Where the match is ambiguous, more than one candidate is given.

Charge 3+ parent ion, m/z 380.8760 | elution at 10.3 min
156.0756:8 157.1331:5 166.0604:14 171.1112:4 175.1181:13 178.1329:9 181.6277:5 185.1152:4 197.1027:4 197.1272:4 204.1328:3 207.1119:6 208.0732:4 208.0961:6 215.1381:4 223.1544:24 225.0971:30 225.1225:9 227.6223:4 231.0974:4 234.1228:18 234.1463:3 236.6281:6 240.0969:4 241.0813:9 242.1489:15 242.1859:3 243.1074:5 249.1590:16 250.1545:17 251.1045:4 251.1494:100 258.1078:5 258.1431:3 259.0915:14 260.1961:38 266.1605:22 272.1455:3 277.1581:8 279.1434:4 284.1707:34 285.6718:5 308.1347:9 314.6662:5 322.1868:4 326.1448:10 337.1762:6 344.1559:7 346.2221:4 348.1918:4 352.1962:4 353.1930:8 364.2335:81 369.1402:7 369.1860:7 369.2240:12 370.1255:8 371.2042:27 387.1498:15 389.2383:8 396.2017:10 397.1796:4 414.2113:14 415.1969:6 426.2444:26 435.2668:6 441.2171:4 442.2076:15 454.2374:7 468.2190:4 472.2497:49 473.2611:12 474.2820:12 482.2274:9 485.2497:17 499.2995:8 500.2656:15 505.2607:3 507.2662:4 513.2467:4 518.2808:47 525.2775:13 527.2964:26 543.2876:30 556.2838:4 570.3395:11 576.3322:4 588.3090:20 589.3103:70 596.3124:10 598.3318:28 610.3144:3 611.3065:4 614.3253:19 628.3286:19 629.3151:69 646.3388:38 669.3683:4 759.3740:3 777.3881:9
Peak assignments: 284.1707 y2 +HK; 371.2042 y3 +S; 472.2497 y4 +T; 236.6281 y4^2; 543.2876 y5 +A; 272.1455 y5^2; 614.3253 y6 +A; 777.3881 y7 +Y; 251.1494 b2 +LH; 364.2335 b3 +L; 527.2964 b4 +Y; 598.3318 b5 +A; 669.3683 b6 +A; 266.1605 y2-H2O; 353.1930 y3-H2O; 454.2374 y4-H2O; 227.6223 y4-H2O^2; 525.2775 y5-H2O; 596.3124 y6-H2O; 759.3740 y7-H2O; 505.2607 y9-H2O^2; 346.2221 b3-H2O; 223.1544 a2; 499.2995 a4; 570.3395 a5; 308.1347 TSH-H2O internal; 326.1448 TSH internal; 348.1918 LYA internal; 397.1796 ATSH internal; 414.2113 HLY internal; 485.2497 HLYA internal
Peptide: LHLYAATSHK - 0.99
Elemental formula: C52H81N15O14
Error: -2.3 ppm
Matched intensity: 43%
Species: Saccharomyces cerevisiae
Measured neutral mass: 1139.606 Da
Residues the ladder does not order: L1-H2, H9-K10

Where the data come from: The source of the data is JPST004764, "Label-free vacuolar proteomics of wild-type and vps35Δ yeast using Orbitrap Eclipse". The biological source of the sample is Saccharomyces cerevisiae. Recorded for this sample: strain: BY4741; material: isolated vacuoles; genotype: vps35 deletion; time: stationary phase. Proteins were proteolysed with trypsin. Mass spectrometer: Orbitrap Eclipse. Fragmentation method: HCD.